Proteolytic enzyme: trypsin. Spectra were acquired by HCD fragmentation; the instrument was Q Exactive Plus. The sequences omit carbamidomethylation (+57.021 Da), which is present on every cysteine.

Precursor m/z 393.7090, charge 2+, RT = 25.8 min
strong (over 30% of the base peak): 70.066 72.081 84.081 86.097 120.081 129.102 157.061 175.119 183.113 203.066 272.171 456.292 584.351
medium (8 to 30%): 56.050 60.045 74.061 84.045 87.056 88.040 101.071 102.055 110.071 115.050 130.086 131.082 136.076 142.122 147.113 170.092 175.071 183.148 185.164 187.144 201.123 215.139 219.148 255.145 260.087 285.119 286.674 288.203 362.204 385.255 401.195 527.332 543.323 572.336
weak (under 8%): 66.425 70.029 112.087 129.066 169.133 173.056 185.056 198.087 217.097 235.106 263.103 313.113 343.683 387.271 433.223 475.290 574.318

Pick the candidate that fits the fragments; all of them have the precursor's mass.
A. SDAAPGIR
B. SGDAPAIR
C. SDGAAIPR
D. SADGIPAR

Which one? C, SDGAAIPR. Matched b and y ions per candidate: 4 for A, 5 for B, 8 for C and 2 for D.

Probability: 99%
Labelled peaks:
86.097,imm. L/I
456.292,y4+
272.171,y2+
70.066,imm. P
584.351,y6+
175.119,y1+
203.066,b2+
175.071,a2+
260.087,b3+
255.145,y2-NH3+
60.045,a1+
385.255,y3+
88.040,imm. D
527.332,y5+
112.087,imm. R-NH3
185.056,b2-H2O+
313.113,b4-H2O+